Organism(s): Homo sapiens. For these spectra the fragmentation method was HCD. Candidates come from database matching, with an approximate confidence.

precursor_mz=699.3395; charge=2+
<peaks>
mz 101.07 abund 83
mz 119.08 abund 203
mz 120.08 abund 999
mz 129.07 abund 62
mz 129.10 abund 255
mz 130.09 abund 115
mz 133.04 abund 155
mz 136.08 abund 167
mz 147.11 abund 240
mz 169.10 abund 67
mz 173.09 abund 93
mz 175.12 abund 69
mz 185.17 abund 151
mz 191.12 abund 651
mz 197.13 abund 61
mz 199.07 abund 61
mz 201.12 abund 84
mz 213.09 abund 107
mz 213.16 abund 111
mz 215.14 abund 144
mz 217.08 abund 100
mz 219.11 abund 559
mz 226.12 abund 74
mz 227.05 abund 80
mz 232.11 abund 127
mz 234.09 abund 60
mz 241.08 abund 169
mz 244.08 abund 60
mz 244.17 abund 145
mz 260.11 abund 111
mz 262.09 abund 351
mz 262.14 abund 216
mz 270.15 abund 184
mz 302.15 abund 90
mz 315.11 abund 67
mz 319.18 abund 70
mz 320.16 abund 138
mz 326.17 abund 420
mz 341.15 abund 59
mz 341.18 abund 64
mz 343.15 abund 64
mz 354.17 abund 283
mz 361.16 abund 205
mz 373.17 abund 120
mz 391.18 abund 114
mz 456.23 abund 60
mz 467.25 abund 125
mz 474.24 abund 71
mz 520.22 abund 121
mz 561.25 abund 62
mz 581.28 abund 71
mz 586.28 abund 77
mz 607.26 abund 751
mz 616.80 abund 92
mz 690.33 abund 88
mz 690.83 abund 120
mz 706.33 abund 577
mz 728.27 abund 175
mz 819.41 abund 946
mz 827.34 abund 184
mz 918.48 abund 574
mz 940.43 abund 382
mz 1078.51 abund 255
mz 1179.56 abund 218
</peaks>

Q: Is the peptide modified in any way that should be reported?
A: Yes. What should be reported: carbamidomethylation on C4.

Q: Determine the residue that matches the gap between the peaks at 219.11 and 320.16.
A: The match is threonine (T): gap 101.05, residue mass 101.05.

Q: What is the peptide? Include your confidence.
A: FATC(cam)VLVSEEDK
Assignment confidence: near certain, 99%
Lower-ranked matches: none in contention

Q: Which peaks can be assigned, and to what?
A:
y1: 147.11
y2: 262.14
y3: 391.18
y4: 520.22
y5: 607.26
y6: 706.33
y7: 819.41
y8: 918.48
y9: 1078.51
y10: 1179.56
b2: 219.11
b3: 320.16
y1-H2O: 129.10
y1-NH3: 130.09
y3-H2O: 373.17
y10-H2O^2: 581.28
y11-H2O^2: 616.80
b3-H2O: 302.15
b5-H2O: 561.25
a2: 191.12
prec-H2O^2: 690.33
prec-NH3^2: 690.83
int. AT: 173.09
int. VL-CO: 185.17
int. SE-H2O: 199.07
int. VL: 213.16
int. SE: 217.08
int. C(cam)V-CO: 232.11
int. TC(cam)-CO: 234.09
int. TC(cam)-H2O: 244.08
int. C(cam)V: 260.11
int. TC(cam): 262.09
int. TC(cam)V-H2O: 343.15
int. TC(cam)V: 361.16
int. TC(cam)VL: 474.24
immonium F: 120.08
immonium C(cam): 133.04